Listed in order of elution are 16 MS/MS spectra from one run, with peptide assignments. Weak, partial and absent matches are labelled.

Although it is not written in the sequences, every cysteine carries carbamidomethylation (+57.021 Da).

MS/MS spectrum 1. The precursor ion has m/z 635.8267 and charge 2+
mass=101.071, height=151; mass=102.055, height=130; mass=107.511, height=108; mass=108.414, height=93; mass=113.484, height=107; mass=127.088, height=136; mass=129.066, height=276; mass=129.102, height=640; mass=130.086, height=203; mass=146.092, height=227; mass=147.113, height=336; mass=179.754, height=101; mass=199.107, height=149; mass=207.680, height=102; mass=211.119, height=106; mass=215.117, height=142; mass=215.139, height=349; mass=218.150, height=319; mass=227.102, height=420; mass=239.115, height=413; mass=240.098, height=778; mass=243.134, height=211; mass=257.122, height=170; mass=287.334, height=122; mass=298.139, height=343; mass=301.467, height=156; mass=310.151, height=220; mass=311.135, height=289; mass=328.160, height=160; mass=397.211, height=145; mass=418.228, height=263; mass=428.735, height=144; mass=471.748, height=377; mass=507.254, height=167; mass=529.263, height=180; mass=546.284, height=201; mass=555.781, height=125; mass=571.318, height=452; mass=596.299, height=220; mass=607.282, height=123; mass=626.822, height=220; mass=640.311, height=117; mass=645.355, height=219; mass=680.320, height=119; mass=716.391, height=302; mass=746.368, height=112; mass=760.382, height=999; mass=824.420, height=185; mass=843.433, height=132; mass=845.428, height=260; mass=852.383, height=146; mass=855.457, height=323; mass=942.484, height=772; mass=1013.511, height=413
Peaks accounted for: y1 +K 147.113 | y2 +A 218.150 | y4 +AE 418.228 | y5 +Q 546.284 | y6 +V 645.355 | y7 +A 716.391 | y8 +E 845.428 | y9 +P 942.484 | y9++ 471.748 | y10 +A 1013.511 | b2 +QQ 257.122 | b3 +A 328.160 | y1-H2O 129.102 | y1-NH3 130.086 | y5-NH3 529.263 | b2-H2O 239.115 | b2-NH3 240.098 | b3-H2O 310.151 | b3-NH3 311.135 | b6-H2O 607.282 | a1 101.071 | int PE-CO 199.107 | int PE 227.102 | int APE 298.139 | int PEAVQA 596.299 | E immonium 102.055
Possible peptides:
1. QQAPEAVQAEAK isolated at M+1 (high)
Stretches of unproven order: A9-E10

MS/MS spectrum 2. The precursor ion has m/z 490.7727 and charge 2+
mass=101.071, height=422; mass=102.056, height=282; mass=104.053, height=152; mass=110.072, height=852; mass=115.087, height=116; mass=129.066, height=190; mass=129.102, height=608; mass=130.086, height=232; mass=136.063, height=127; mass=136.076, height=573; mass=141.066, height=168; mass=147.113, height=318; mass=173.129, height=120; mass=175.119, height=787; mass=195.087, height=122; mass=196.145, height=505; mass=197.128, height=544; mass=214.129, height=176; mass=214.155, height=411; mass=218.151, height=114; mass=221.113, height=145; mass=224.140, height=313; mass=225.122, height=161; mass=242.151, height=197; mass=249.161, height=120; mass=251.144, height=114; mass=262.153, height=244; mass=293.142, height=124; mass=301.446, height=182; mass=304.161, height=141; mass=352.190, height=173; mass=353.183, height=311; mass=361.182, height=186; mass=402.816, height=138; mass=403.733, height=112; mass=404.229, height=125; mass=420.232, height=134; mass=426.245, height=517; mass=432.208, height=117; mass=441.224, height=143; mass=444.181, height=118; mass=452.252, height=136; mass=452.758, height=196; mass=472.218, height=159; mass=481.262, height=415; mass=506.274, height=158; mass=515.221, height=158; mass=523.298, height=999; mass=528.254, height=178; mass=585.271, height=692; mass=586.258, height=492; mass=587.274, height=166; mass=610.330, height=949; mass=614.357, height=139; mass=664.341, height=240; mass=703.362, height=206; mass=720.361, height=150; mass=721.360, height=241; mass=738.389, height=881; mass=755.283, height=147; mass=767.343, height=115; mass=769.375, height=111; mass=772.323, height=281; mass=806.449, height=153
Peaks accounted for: y1 +R 175.119 | y4 +PGP 426.245 | y5 +P 523.298 | y5++ 262.153 | y6 +S 610.330 | y7 +Q 738.389 | b2 +QL 242.151 | y5-NH3 506.274 | y7-NH3 721.360 | y7-NH3++ 361.182 | b2-H2O 224.140 | b2-NH3 225.122 | b3-NH3 353.183 | a1 101.071 | a2 214.155 | precursor-H2O++ 481.262
Possible peptides:
1. QLQSPPGPR isolated at M+1 (high)
Stretches of unproven order: Q1-L2, P6-P8

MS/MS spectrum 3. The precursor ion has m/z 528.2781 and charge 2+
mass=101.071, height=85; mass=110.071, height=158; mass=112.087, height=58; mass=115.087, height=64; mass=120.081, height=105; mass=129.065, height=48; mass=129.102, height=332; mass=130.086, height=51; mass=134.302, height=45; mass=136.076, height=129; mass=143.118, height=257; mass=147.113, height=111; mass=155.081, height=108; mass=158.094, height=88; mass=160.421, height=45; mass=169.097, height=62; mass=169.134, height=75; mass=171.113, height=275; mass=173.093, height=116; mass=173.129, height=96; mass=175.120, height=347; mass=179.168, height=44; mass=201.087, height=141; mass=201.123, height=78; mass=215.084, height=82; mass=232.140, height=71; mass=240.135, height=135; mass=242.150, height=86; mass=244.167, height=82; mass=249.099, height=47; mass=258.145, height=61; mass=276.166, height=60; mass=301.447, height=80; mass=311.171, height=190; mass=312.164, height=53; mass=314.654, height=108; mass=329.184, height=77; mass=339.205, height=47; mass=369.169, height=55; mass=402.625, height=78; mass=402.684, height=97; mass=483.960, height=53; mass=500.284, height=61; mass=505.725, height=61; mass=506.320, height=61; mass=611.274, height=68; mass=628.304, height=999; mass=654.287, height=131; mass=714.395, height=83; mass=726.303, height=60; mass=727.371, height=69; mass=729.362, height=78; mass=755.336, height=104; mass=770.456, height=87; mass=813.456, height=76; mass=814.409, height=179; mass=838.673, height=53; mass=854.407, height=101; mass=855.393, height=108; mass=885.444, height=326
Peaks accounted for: y1 +R 175.120 | y2 +G 232.140 | y6 628.304 | y6++ 314.654 | y7 +V 727.371 | y8 +S 814.409 | y9 +A 885.444 | b2 +AV 171.113 | b3 +A 242.150 | b4 +S 329.184 | y1-NH3 158.094 | y6-NH3 611.274 | b4-H2O 311.171 | a2 143.118 | int GP 155.081 | int VAS-H2O 240.135 | int VAS 258.145 | R-NH3 immonium 112.087
Possible peptides:
1. AVASVP(+15.99)GPEGR (medium)

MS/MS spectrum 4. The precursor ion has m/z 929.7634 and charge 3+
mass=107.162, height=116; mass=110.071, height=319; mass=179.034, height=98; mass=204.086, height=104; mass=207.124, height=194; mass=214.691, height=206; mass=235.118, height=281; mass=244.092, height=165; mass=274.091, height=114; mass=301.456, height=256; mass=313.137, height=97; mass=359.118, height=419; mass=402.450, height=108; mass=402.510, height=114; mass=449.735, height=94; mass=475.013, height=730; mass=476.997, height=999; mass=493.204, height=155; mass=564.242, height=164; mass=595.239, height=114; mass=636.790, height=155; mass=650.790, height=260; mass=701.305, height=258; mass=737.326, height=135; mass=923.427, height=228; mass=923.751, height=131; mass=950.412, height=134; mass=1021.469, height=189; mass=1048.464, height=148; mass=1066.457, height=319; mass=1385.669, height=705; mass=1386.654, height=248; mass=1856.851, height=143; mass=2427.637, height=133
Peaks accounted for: y4 493.204 | y5 +A 564.242 | y9 950.412 | y10 +A 1021.469 | y14 1385.669 | b2 +DQ 244.092 | b3 +D 359.118 | b5 +VH 595.239 | b7 +AA 737.326 | b10 +NSQ 1066.457 | b12++ +PH 650.790 | b13++ +T 701.305 | b10-H2O 1048.464 | precursor-H2O+++ 923.427 | precursor-NH3+++ 923.751 | int PH-CO 207.124 | int PH 235.118 | H immonium 110.071
Possible peptides:
1. DQDVHAANSQPHTPGPLAASDLAGCEK isolated at M+1 (fairly high)
Stretches of unproven order: D1-Q2, V4-H5, N8-Q10, P11-H12, P14-L17, A19-L22, G24-K27

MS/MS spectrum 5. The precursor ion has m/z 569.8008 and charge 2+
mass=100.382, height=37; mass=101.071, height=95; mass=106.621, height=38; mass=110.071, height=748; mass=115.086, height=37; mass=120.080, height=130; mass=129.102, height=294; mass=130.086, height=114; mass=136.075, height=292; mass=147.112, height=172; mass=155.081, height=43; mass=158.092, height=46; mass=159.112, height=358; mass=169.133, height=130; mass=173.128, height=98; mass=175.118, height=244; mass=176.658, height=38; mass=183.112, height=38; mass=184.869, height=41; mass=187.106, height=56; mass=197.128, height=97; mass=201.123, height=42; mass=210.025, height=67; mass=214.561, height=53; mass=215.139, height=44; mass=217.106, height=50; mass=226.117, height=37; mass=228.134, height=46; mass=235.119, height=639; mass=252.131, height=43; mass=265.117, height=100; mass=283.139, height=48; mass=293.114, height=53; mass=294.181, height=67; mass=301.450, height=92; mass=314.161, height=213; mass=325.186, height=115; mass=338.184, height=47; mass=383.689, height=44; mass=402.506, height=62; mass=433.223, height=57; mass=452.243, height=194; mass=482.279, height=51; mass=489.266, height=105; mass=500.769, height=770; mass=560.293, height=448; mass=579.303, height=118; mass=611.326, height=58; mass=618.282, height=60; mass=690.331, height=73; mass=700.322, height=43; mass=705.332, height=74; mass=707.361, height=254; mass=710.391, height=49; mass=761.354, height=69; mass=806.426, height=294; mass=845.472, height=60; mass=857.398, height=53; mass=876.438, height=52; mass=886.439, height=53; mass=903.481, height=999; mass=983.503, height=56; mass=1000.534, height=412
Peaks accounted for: y1 +R 175.118 | y4 +WAF 579.303 | y5 +Q 707.361 | y6 +V 806.426 | y7 +P 903.481 | y7++ 452.243 | y8 +P 1000.534 | y8++ 500.769 | b2 +HP 235.119 | y1-NH3 158.092 | y5-NH3 690.331 | y8-NH3 983.503 | b2-H2O 217.106 | b3-H2O 314.161 | precursor-H2O++ 560.293 | int PV-CO 169.133 | int PV 197.128 | int VQ 228.134 | int PPV 294.181 | int PVQ 325.186 | Q immonium 101.071 | H immonium 110.071 | F immonium 120.080
Possible peptides:
1. HPPVQWAFR isolated at M+1 (high)
Stretches of unproven order: W6-F8

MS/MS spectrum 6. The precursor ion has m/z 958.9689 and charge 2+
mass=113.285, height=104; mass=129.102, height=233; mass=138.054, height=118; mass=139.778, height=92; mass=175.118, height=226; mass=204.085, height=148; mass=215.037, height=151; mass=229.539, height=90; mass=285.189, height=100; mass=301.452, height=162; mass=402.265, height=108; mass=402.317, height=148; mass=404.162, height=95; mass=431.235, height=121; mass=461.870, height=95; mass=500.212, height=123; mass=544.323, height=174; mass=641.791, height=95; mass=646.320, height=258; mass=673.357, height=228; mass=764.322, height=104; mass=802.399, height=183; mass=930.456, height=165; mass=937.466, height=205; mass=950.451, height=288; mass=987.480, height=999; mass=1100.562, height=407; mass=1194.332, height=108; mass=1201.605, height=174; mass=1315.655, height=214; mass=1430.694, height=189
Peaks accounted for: y1 +R 175.118 | y3 +QQ 431.235 | y4 +I 544.323 | y5 +E 673.357 | y6 +E 802.399 | y9 +IGQ 1100.562 | y10 +T 1201.605 | y11 +N 1315.655 | y12 +D 1430.694 | b2 +(+43.01)-KL 285.189 | b8 930.456 | b9 +G 987.480 | precursor-NH3++ 950.451
Possible peptides:
1. (+43.01)-KLSDDNTIGQEEIQQR (fairly high)
Stretches of unproven order: K1-L2, S3-D4

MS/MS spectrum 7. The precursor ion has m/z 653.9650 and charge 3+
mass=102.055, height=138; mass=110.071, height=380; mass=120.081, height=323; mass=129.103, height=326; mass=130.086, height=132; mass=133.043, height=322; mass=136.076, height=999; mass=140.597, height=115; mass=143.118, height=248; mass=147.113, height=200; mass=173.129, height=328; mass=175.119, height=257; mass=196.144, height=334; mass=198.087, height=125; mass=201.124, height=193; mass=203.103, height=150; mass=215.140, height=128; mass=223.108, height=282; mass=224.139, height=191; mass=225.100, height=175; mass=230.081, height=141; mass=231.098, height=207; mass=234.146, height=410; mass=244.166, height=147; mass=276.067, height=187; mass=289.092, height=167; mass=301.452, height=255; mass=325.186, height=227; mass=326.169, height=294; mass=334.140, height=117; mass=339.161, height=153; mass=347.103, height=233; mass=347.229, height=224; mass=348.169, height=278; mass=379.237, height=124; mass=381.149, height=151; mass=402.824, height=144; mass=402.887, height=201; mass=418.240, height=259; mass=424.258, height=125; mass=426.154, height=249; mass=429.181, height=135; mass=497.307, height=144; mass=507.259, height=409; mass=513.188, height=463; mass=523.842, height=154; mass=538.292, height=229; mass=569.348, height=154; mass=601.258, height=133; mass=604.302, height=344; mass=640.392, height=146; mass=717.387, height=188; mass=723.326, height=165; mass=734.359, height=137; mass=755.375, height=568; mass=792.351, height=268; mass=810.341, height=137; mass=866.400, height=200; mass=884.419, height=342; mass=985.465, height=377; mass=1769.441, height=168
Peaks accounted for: y1 +K 147.113 | y2 +S 234.146 | y3 +I 347.229 | y4 +C 507.259 | y6 +TF 755.375 | y7 +E 884.419 | y8 +T 985.465 | b3 +CQH 426.154 | b4 +S 513.188 | b6 +PI 723.326 | y1-H2O 129.103 | y1-NH3 130.086 | y7-H2O 866.400 | b7-H2O 792.351 | a1 133.043 | int IS-CO 173.129 | int IS 201.124 | int TE-CO 203.103 | int HS 225.100 | int TE 231.098 | E immonium 102.055 | H immonium 110.071 | F immonium 120.081 | Y immonium 136.076
Possible peptides:
1. CQHSPISYTETFCISK isolated at M+2 (high)
Stretches of unproven order: C1-H3, P5-I6, S7-Y8, T11-F12

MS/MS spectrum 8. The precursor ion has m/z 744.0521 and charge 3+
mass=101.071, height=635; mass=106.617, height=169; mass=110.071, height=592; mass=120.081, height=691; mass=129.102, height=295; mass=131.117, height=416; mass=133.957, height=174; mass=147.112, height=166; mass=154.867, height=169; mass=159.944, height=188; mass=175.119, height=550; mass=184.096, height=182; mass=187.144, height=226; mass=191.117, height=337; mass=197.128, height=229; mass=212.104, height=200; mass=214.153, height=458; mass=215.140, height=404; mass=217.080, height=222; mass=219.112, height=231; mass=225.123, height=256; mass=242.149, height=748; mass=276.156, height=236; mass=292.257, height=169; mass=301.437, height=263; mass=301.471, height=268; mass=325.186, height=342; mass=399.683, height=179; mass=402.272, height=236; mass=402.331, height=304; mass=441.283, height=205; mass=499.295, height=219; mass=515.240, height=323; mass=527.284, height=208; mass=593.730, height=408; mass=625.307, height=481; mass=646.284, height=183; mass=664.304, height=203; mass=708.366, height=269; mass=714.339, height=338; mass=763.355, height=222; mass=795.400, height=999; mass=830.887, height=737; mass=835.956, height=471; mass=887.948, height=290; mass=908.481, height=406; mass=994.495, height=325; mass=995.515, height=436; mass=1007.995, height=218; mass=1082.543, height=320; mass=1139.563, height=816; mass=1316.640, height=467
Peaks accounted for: y1 +K 147.112 | y2 +E 276.156 | y5 +EQM 664.304 | y6 +V 763.355 | y11 1316.640 | y14++ +SEQ 830.887 | y17++ +TLI 994.495 | b2 +LQ 242.149 | y1-H2O 129.102 | y5-H2O 646.284 | y12-NH3++ 714.339 | b2-NH3 225.123 | b3-H2O 325.186 | a2 214.153 | Q immonium 101.071
Possible peptides:
1. LQTLISEQPNKDVVEQMEK isolated at M+1 (fairly high)
Stretches of unproven order: L1-Q2, T3-I5, S6-Q8, P9-V13, E15-M17

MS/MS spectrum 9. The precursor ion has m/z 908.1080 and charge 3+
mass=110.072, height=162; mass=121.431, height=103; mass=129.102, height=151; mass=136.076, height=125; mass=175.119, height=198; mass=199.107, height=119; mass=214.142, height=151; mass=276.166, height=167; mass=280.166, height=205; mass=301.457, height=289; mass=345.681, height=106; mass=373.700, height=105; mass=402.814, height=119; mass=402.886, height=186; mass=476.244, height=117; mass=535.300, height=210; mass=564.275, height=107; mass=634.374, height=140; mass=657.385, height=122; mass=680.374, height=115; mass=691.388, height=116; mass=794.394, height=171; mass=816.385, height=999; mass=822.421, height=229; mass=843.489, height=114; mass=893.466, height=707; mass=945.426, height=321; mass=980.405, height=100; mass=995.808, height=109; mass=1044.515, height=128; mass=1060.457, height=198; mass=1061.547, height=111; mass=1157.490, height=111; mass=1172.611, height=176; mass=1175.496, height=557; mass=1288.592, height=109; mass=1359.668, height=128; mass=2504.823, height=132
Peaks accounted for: y1 +R 175.119 | y2 +T 276.166 | y4 +AE 476.244 | y8 816.385 | y9 +E 945.426 | y10 +D 1060.457 | y11 +D 1175.496 | b5 535.300 | b6 +V 634.374 | b7 +G 691.388 | b8 +M 822.421 | b9 +A 893.466 | b12-H2O 1172.611 | H immonium 110.072
Possible peptides:
1. LGQHVVGMAPLSVGSLDDEPGGEAETR isolated at M+1 (fairly high)
Stretches of unproven order: L1-V5, P10-L16, P20-E23, A24-E25

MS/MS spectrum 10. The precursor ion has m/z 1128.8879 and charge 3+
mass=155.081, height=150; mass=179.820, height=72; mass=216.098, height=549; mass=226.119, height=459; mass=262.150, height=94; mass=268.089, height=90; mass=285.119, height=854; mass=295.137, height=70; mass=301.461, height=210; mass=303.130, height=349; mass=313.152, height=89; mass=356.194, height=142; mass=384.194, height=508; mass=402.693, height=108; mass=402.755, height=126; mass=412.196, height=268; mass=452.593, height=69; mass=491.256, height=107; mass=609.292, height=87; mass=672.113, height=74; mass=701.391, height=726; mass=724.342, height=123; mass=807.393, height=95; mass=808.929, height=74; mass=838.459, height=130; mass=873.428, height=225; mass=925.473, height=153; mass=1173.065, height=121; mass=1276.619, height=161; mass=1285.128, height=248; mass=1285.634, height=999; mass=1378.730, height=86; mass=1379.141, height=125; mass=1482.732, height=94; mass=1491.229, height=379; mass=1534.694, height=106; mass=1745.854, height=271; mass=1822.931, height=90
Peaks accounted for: y2 +SR 262.150 | y4 +TQ 491.256 | y6 +PL 701.391 | y7 +H 838.459 | y8 +S 925.473 | y10++ +YQ(+0.98) 609.292 | y16 1745.854 | y16++ 873.428 | y22++ 1173.065 | y25++ +PGA 1285.634 | y29++ 1491.229 | b2 +SQ 216.098 | b3 +S 303.130 | y25-H2O++ 1276.619 | y29-NH3++ 1482.732 | b3-H2O 285.119 | b4-H2O 384.194 | int PG 155.081 | int QP 226.119 | int SQP 313.152 | int PGAW 412.196
Possible peptides:
1. SQSVPGAWPGASPLSSQPLSGSSYQ(+0.98)SHPLTQSR isolated at M+2 (medium)
2. SQSVPGAWPGASPLSSQ(+0.98)PLSGSSYQSHPLTQSR isolated at M+2 (very low)

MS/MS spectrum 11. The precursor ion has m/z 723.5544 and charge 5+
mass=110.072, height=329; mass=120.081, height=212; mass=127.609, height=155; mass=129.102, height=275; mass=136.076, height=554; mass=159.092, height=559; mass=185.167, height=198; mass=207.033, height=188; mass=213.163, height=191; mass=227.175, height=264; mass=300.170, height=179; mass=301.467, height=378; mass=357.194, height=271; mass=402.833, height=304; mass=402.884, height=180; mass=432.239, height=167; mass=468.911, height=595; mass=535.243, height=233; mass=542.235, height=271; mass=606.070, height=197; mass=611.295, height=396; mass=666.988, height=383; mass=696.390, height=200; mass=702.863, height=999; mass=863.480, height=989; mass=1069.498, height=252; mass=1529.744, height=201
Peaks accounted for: y8 863.480 | y8++ 432.239 | y13++ 702.863 | y13+++ 468.911 | b3 +LGW 357.194 | b21++ 1069.498 | int PGYSH 542.235 | H immonium 110.072 | Y immonium 136.076 | W immonium 159.092
Possible peptides:
1. LGWAMTSADLNQDGHGDLVVGAPGYSHPGHIQVGR isolated at M+1 (low)

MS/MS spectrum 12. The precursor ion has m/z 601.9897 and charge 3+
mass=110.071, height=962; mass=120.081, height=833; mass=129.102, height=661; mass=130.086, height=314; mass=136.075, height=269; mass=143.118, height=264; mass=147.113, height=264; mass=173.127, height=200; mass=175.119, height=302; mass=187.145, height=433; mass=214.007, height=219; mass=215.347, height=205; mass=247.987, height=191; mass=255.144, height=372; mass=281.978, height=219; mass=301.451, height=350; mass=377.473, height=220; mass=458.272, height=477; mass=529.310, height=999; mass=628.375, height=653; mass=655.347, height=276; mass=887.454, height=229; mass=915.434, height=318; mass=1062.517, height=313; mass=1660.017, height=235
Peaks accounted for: y1 +R 175.119 | y4 +SVP 458.272 | y5 +A 529.310 | y6 +V 628.375 | b6 655.347 | b8 +ME 915.434 | b9 +F 1062.517 | y2-NH3 255.144 | F immonium 120.081
Possible peptides:
1. LREGQAMEFLVASVPR isolated at M+1 (fairly high)
Stretches of unproven order: L1-A6, M7-E8, S13-P15

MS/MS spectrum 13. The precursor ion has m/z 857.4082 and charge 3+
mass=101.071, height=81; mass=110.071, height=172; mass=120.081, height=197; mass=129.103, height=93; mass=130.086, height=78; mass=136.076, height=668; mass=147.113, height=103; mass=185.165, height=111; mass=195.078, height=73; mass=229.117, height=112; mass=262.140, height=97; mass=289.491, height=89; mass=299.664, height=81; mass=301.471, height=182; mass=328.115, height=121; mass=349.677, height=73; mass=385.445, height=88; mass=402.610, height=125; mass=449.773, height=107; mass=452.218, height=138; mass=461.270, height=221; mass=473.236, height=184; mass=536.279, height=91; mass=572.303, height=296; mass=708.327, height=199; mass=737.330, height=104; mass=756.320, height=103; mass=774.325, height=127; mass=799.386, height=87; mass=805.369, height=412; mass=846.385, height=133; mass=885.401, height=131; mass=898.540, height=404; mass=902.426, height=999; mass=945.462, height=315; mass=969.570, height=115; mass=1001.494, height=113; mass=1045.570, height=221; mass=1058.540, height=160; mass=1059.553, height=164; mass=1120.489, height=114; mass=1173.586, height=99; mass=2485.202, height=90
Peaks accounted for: y1 +K 147.113 | y2 +D 262.140 | y6 708.327 | y7 +P 805.369 | y8 +P 902.426 | y9 +V 1001.494 | y1-H2O 129.103 | y1-NH3 130.086 | y8-NH3 885.401 | F immonium 120.081 | Y immonium 136.076
Possible peptides:
1. RPCFSSLVLDETYVPPPFSDDK isolated at M+1 (fairly high)
Stretches of unproven order: R1-Y13, P17-D20

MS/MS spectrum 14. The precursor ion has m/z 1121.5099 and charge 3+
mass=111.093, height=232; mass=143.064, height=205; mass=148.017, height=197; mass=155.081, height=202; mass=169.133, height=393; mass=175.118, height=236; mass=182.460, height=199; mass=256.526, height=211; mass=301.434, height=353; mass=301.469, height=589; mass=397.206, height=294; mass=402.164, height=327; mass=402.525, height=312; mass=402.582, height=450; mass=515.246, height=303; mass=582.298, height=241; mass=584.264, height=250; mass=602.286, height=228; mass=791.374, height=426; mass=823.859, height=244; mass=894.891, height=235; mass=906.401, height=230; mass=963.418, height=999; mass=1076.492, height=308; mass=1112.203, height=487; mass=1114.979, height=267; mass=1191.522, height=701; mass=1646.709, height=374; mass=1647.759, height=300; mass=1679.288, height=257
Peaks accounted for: y1 +R 175.118 | y6 791.374 | y7 +D 906.401 | y8 +G 963.418 | y9 +L 1076.492 | y10 +D 1191.522 | b4 402.164 | b5 +L 515.246 | int PGIE 397.206
Possible peptides:
1. TNADLVSLSQ(+0.98)ECPGIEPVCVDLGDWEATER isolated at M+1 (low)
2. TNADLVSLSQECPGIEPVCVDLGDWEATER isolated at M+2 (very low)

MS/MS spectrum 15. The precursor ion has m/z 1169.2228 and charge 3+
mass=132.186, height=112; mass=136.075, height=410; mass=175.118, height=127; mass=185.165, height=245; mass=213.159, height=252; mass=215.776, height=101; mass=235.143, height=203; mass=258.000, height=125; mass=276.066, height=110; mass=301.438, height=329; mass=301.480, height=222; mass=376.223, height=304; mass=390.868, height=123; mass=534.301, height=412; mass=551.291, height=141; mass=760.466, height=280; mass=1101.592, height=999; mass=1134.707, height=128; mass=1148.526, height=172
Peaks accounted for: y1 +R 175.118 | y4 +PVY 534.301 | y6 +LL 760.466 | y9 +PED 1101.592 | y9++ 551.291 | b2 +LV 213.159 | b3 +Y 376.223 | a2 185.165 | int CD 276.066 | Y immonium 136.075
Possible peptides:
1. LVYVCDPVMGDKWDGEGSMYVPEDLLPVYR isolated at M+3 (low)

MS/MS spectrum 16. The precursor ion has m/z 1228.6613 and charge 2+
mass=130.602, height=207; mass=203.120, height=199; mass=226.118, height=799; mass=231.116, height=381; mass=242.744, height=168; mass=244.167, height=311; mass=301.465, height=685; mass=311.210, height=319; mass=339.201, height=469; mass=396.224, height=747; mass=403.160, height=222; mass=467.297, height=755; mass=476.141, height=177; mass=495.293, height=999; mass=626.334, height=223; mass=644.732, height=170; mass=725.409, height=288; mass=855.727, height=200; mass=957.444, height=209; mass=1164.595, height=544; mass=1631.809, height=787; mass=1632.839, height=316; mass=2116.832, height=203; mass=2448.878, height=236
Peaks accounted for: y2 +PK 244.167 | y10 1164.595 | y15 1631.809 | b2 +MV 231.116 | b8 725.409 | a2 203.120 | int PGA 226.118 | int PGAL 339.201 | int PGALG 396.224 | int PGALGV 495.293
Possible peptides:
1. MVVPGALGVPADLAPVDVEFSFPK isolated at M+1 (low)

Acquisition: Sample organism: Sus scrofa domesticus. Digestion enzyme: trypsin. Fragmentation: HCD; instrument: Q Exactive HF.